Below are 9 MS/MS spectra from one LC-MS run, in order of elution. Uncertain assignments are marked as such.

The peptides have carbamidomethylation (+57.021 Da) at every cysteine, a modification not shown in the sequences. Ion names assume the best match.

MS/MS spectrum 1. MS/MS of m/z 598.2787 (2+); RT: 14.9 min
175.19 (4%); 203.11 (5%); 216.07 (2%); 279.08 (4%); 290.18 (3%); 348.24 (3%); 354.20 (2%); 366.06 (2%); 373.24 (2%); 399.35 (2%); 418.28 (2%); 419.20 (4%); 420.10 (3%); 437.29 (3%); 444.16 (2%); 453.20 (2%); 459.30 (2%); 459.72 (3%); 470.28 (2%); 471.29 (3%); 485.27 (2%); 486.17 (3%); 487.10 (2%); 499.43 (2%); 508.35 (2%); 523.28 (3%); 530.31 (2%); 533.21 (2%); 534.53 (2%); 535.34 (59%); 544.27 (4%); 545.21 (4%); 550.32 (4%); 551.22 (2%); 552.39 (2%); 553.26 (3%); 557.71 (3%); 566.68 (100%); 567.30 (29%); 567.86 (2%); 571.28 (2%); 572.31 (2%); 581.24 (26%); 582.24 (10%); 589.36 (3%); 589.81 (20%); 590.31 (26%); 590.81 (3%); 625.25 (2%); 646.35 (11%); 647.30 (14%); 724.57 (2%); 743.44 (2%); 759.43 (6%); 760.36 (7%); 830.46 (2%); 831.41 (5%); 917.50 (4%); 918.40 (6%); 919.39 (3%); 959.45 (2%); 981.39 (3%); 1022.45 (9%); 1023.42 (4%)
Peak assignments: 175.19 -> y1, 279.08 -> b2, 290.18 -> y2, 348.24 -> b3-H2O, 366.06 -> b3, 418.28 -> y3, 419.20 -> b4-H2O, 437.29 -> b4, 550.32 -> b5, 571.28 -> y5-H2O, 646.35 -> y6, 647.30 -> b7-NH3, 759.43 -> y7, 760.36 -> b8-H2O, 830.46 -> y8, 917.50 -> y9
Peptide call: M[+15.9949]MSALGGNKDR - likely, 80%; alternatively MM[+15.9949]SALGGNKDR - long shot, 10%

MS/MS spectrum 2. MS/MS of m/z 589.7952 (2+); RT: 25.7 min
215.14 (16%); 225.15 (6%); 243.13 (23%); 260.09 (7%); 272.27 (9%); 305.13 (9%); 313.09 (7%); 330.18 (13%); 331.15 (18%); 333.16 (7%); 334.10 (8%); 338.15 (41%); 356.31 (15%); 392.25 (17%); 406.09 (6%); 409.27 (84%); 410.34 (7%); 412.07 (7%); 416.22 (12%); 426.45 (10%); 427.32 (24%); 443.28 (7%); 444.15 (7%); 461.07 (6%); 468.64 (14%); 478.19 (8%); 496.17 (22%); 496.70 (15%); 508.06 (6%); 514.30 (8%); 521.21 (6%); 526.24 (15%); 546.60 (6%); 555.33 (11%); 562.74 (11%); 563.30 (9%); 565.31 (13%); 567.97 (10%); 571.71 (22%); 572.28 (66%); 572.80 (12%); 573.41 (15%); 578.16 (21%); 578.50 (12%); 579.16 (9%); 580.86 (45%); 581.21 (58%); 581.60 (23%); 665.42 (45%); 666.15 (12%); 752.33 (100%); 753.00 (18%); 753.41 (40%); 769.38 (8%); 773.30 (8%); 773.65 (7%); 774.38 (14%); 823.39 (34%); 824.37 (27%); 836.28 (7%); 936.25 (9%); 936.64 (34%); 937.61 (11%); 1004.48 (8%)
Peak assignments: 215.14 -> a2, 225.15 -> b2-H2O, 243.13 -> b2, 305.13 -> y3, 333.16 -> y7^2, 338.15 -> b3-H2O, 356.31 -> b3, 392.25 -> y4, 409.27 -> b4-H2O, 410.34 -> b4-H2O M+1, 427.32 -> b4, 514.30 -> b5, 521.21 -> y5, 581.21 -> precursor-H2O^2, 665.42 -> y7, 752.33 -> y8, 769.38 -> b8-H2O, 823.39 -> y9, 936.64 -> y10, 937.61 -> y10 M+1, 1004.48 -> a11
Peptide call: EILASSGESSAK - near certain, 99%
Monoisotopic mass: 1177.5826 Da
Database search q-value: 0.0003

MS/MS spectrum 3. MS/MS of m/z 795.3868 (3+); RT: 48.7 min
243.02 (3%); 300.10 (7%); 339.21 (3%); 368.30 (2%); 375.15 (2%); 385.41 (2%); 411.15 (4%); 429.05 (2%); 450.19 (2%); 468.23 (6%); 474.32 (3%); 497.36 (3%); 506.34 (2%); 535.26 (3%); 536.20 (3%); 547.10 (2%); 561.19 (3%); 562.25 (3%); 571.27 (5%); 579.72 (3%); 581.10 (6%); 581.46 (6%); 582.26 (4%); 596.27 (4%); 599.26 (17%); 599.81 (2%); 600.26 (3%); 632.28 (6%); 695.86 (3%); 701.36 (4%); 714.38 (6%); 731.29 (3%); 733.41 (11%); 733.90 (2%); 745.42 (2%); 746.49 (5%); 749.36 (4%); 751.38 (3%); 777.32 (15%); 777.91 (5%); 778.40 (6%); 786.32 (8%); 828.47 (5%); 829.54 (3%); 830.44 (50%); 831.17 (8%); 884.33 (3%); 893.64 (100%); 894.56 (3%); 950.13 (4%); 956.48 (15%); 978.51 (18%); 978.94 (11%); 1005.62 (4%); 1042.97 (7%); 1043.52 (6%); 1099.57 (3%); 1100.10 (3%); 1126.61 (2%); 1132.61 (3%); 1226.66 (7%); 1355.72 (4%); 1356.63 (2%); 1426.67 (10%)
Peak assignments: 300.10 -> b3, 375.15 -> y3, 411.15 -> b4-H2O, 561.19 -> y5, 579.72 -> y11^2, 599.26 -> b6, 632.28 -> y6, 701.36 -> y13^2, 733.41 -> y7, 777.91 -> b15^2, 830.44 -> y8, 893.64 -> y17^2, 950.13 -> y18^2, 978.51 -> y19^2, 1005.62 -> b20^2, 1042.97 -> y20^2, 1099.57 -> y21^2, 1226.66 -> b12, 1355.72 -> b13, 1356.63 -> b13 M+1, 1426.67 -> b14
Peptide call: GELEGLPTGEKDEAKPTAGEAER - near certain, 99%
Monoisotopic mass: 2383.1503 Da
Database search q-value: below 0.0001

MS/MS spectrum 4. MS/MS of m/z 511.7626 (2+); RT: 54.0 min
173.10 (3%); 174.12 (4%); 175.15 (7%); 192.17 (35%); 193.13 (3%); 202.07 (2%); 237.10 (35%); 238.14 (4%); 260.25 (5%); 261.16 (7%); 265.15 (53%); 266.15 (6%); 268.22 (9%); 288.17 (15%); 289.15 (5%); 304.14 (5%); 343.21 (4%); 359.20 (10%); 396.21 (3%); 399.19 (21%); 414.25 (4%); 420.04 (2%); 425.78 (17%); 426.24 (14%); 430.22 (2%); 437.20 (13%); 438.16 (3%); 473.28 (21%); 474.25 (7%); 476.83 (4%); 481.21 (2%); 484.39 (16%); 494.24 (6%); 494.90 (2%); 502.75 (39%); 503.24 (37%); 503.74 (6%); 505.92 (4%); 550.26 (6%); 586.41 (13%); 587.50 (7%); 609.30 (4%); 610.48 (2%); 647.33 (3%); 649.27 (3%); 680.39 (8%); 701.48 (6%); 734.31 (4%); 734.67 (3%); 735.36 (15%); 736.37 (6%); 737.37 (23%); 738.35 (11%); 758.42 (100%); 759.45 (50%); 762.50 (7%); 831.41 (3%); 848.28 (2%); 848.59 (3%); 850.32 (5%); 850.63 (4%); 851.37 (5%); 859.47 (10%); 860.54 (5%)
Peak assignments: 175.15 -> y1, 237.10 -> a2, 265.15 -> b2, 288.17 -> y2, 304.14 -> b3-H2O, 359.20 -> y3, 430.22 -> y8^2, 437.20 -> b4, 438.16 -> b4 M+1, 473.28 -> y4, 474.25 -> y4 M+1, 502.75 -> precursor-H2O^2, 550.26 -> b5, 586.41 -> y5, 647.33 -> b6-NH3, 701.48 -> y6, 735.36 -> b7, 736.37 -> b7 M+1, 758.42 -> y7, 759.45 -> y7 M+1, 831.41 -> b8-NH3, 859.47 -> y8, 860.54 -> y8 M+1
Peptide call: YTGDLNALR - near certain, 99%
Monoisotopic mass: 1021.5193 Da
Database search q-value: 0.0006

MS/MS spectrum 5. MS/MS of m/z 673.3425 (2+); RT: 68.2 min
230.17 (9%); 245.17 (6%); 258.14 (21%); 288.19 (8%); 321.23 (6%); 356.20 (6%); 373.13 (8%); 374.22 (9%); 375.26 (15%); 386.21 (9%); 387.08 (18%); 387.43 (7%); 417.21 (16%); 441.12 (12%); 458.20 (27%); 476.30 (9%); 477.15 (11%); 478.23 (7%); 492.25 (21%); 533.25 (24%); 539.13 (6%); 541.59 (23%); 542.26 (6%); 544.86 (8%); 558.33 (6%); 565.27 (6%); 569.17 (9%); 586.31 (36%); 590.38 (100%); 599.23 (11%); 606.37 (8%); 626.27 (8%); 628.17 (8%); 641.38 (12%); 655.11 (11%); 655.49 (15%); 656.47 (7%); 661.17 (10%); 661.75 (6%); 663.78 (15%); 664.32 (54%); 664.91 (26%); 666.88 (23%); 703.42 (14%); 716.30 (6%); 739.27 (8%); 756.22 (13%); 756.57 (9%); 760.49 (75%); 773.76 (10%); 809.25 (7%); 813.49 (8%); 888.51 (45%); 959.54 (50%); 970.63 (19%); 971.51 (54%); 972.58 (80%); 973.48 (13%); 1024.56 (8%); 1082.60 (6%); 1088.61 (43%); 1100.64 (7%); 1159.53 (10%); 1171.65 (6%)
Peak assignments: 230.17 -> a2, 258.14 -> b2, 288.19 -> y2, 375.26 -> y3, 387.08 -> b3, 458.20 -> b4, 476.30 -> y4, 533.25 -> y5, 544.86 -> y11^2, 558.33 -> a5, 569.17 -> b5-NH3, 586.31 -> b5, 590.38 -> y6, 626.27 -> b6-NH3, 664.32 -> precursor-H2O^2, 703.42 -> y7, 739.27 -> b7-NH3, 760.49 -> y8, 813.49 -> b8, 888.51 -> y9, 959.54 -> y10, 971.51 -> b10, 1088.61 -> y11, 1159.53 -> y12, 1171.65 -> b12
Peptide call: WAEAQGLGGTSLR - near certain, 99%
Monoisotopic mass: 1344.6786 Da
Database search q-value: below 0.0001

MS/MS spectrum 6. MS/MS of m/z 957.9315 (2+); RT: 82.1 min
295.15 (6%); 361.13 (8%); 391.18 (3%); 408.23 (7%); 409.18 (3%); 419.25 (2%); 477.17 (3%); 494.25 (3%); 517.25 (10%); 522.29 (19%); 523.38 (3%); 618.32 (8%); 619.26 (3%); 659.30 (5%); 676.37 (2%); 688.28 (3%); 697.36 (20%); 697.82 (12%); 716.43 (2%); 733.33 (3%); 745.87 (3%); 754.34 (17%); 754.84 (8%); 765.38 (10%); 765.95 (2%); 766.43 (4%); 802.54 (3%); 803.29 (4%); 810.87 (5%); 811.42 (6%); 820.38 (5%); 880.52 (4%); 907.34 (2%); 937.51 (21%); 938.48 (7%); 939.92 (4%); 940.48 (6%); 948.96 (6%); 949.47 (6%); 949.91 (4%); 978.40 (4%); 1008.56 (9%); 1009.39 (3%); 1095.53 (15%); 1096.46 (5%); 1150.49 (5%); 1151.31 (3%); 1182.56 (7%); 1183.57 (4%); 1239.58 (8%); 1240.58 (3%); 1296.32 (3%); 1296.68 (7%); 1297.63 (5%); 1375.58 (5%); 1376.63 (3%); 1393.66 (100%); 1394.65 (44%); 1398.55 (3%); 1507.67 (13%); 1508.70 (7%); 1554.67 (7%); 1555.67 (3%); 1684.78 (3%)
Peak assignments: 295.15 -> b2, 361.13 -> y3, 391.18 -> b3-NH3, 408.23 -> b3, 409.18 -> b3 M+1, 494.25 -> a4, 517.25 -> y5, 522.29 -> b4, 523.38 -> b4 M+1, 618.32 -> y6, 659.30 -> b6-NH3, 676.37 -> b6, 697.36 -> y15^2, 716.43 -> b7-NH3, 733.33 -> b7, 754.34 -> y16^2, 765.38 -> y7, 803.29 -> b8-NH3, 810.87 -> y17^2, 820.38 -> b8, 880.52 -> y8, 907.34 -> b9, 937.51 -> y9, 938.48 -> y9 M+1, 948.96 -> precursor-H2O^2, 978.40 -> b10, 1008.56 -> y10, 1009.39 -> y10 M+1, 1095.53 -> y11, 1096.46 -> y11 M+1, 1150.49 -> b12, 1151.31 -> b12 M+1, 1182.56 -> y12, 1183.57 -> y12 M+1, 1239.58 -> y13, 1240.58 -> y13 M+1, 1296.68 -> y14, 1375.58 -> y15-H2O, 1393.66 -> y15, 1394.65 -> y15 M+1, 1398.55 -> b14, 1507.67 -> y16, 1508.70 -> y16 M+1, 1554.67 -> b16, 1555.67 -> b16 M+1
Peptide call: MYLNPGGSSAGDFTGVEGR - near certain, 99%
Monoisotopic mass: 1913.8578 Da
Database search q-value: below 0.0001

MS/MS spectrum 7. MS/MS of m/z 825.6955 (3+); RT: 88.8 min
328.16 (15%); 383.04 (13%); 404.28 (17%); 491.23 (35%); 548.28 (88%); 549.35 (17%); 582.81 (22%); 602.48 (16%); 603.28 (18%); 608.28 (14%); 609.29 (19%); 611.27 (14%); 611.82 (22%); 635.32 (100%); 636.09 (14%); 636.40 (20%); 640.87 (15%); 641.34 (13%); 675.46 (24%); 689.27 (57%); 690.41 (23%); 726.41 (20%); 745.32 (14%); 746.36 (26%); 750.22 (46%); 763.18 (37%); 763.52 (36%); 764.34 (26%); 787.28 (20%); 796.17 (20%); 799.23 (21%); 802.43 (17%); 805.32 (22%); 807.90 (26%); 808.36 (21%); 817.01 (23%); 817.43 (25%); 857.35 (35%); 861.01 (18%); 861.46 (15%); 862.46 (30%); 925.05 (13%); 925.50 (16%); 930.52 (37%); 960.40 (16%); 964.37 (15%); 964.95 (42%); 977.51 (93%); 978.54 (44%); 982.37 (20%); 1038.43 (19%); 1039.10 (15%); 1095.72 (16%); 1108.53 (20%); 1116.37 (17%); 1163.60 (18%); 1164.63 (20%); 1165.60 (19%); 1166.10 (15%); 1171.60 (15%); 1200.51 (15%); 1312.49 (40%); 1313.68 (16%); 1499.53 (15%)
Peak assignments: 328.16 -> b3, 404.28 -> y3, 491.23 -> y4, 548.28 -> y5, 549.35 -> y5 M+1, 635.32 -> y6, 745.32 -> y7-H2O, 746.36 -> y7-NH3, 750.22 -> b13^2, 763.18 -> y7, 787.28 -> b8-H2O, 805.32 -> b8, 857.35 -> b15^2, 862.46 -> y8, 960.40 -> y9-NH3, 964.37 -> b17^2, 977.51 -> y9, 978.54 -> y9 M+1, 1163.60 -> y10, 1312.49 -> b12, 1313.68 -> b12 M+1
Peptide call: ILTSSGDMSCM[+15.9949]LWDVQSGSQEK - likely, 75%; alternatively ILTSSGDM[+15.9949]SCMLWDVQSGSQEK - long shot, 15%

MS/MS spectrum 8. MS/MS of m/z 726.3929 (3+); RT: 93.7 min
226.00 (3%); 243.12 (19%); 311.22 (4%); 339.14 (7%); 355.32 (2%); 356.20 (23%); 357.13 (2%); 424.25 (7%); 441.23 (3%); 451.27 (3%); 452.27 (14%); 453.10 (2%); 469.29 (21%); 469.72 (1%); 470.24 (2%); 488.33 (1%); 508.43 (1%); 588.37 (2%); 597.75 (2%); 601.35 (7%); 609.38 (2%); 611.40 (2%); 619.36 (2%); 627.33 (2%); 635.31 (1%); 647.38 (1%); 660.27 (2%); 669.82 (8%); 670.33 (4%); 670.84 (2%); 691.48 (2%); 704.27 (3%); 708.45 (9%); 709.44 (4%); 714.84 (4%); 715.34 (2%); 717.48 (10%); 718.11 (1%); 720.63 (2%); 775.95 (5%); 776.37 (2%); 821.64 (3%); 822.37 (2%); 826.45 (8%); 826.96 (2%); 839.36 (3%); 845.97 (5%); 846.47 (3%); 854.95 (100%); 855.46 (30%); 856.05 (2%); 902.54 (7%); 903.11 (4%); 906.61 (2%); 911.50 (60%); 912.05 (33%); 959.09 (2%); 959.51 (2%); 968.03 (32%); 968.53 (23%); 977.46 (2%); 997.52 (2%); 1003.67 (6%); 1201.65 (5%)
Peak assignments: 226.00 -> b3-NH3, 243.12 -> b3, 339.14 -> b4-NH3, 356.20 -> b4, 357.13 -> b4 M+1, 451.27 -> b5-H2O, 452.27 -> b5-NH3, 453.10 -> b5-NH3 M+1, 469.29 -> b5, 627.33 -> b7, 669.82 -> y12^2, 708.45 -> b8-H2O, 717.48 -> y13-H2O^2, 775.95 -> y14^2, 826.45 -> y15^2, 839.36 -> b9, 854.95 -> y16^2, 911.50 -> y17^2, 959.09 -> y18-H2O^2, 968.03 -> y18^2, 1003.67 -> y19^2
Peptide call: NGALLGTVLHPQGNMSVELVK - very likely, 90%
Monoisotopic mass: 2176.1674 Da
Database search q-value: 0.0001

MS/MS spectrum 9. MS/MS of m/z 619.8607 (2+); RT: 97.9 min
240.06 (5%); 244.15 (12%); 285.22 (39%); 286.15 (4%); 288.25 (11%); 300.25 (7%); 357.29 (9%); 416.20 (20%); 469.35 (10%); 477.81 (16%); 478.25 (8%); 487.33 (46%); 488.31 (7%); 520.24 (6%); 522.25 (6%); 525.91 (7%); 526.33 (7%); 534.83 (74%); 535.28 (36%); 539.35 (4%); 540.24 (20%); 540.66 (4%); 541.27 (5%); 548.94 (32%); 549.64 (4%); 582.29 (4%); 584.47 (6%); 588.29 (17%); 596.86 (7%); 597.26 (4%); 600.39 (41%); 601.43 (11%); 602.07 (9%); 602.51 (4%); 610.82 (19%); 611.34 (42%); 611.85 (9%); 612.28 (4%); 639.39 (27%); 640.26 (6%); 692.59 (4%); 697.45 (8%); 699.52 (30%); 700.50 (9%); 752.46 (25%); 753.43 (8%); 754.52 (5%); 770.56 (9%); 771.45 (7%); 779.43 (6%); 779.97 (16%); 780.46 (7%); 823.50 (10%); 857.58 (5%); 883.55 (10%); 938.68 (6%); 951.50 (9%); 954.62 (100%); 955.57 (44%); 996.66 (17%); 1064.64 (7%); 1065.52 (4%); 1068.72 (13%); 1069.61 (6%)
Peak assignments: 285.22 -> b3, 288.25 -> y2, 416.20 -> y3, 469.35 -> b5 or y4-H2O, 477.81 -> y9^2, 487.33 -> y4, 488.31 -> y4 M+1, 522.25 -> b6-H2O, 534.83 -> y10^2, 540.24 -> b6, 600.39 -> y5, 601.43 -> y5 M+1, 610.82 -> precursor-H2O^2, 639.39 -> b7, 640.26 -> b7 M+1, 699.52 -> y6, 700.50 -> y6 M+1, 752.46 -> b8, 753.43 -> b8 M+1, 770.56 -> y7, 823.50 -> b9, 857.58 -> y8, 951.50 -> b10, 954.62 -> y9, 955.57 -> y9 M+1, 1064.64 -> b11, 1065.52 -> b11 M+1, 1068.72 -> y10, 1069.61 -> y10 M+1
Peptide call: GINPSAVLAQLR - near certain, 99%
Monoisotopic mass: 1237.7143 Da
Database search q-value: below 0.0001

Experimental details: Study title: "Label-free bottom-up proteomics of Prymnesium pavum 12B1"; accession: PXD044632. The specimen is from Prymnesium parvum. Sample conditions: strain: 12B1; material: lyophilized cell pellet; extract: tryptic peptides (urea/SDS lysate). Protease for the digest: trypsin. The peptide ions were fragmented by CID; the mass spectrometer was Orbitrap Fusion. MS2 resolution: low (0.5 m/z tolerance).